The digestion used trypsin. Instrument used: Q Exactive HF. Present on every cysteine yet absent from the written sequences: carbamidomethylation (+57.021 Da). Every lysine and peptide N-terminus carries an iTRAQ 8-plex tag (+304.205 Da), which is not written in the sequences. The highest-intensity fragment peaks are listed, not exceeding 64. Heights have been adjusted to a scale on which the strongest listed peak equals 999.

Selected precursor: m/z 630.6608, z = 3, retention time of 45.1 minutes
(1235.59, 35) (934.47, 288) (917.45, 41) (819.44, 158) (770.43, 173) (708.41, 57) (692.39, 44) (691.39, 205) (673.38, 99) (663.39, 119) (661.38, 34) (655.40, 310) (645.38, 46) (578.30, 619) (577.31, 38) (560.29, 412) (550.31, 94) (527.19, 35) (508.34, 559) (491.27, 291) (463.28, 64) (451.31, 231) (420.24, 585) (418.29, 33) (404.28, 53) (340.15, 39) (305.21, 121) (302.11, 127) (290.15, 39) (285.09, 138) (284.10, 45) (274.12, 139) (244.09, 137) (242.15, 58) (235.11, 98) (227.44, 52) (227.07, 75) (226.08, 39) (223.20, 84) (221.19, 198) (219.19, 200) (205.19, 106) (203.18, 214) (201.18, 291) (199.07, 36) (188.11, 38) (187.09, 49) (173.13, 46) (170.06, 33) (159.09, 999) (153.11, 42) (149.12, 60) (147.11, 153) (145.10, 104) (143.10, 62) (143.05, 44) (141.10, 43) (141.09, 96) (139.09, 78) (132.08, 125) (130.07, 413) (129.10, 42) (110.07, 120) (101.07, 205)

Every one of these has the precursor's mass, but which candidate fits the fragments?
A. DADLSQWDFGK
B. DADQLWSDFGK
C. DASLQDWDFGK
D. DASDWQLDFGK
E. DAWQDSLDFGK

Answer: C

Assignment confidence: 99%
Peaks accounted for: 101.07 [immonium Q], 159.09 [immonium W], 242.15 [internal-LQ], 244.09 [internal-QD], 274.12 [internal-DW-CO], 302.11 [internal-DW], 305.21 [cleaved tag], 420.24 [b1], 451.31 [y1], 463.28 [a2], 491.27 [b2], 508.34 [y2], 550.31 [a3], 560.29 [b3-H2O], 578.30 [b3], 655.40 [y3], 663.39 [a4], 673.38 [b4-H2O], 691.39 [b4], 770.43 [y4], 819.44 [b5], 917.45 [b6-NH3], 934.47 [b6]